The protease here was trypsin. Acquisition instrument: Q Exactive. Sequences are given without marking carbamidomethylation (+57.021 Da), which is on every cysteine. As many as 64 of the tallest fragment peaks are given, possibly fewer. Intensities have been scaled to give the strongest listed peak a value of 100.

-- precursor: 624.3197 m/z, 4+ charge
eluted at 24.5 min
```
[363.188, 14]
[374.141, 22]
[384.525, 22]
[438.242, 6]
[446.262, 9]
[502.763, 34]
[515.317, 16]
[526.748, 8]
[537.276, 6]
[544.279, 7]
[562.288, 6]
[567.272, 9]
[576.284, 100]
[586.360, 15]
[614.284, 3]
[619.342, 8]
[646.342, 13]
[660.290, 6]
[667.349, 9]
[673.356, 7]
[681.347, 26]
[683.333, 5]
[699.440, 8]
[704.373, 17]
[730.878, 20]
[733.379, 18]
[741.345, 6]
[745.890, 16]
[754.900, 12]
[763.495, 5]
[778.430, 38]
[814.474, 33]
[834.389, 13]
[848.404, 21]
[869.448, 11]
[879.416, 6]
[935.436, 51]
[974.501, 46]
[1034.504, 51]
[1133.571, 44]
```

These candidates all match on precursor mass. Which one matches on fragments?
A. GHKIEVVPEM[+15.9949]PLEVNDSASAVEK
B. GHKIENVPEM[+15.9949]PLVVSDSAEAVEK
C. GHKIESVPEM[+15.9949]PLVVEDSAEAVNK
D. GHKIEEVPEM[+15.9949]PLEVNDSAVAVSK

Candidate B.

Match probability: 0.99
Annotated peaks: 576.28: b10(2+), 935.44: y9, 1034.50: y10, 1133.57: y11, 778.43: b7, 502.76: b9(2+), 681.35: b12(2+), 374.14: internal PEM[+15.9949], 384.53: b10(3+), 848.40: y8, 730.88: b13(2+), 733.38: y7, 646.34: y6, 567.27: b10-H2O(2+), 446.26: y4, 438.24: b8(2+)
Further peaks fit a co-eluting peptide: SSVCDIAPTGLK/2 at m/z 624.32, with 515.32: y5, 586.36: y6, 699.44: y7, 814.47: y8, 974.50: y9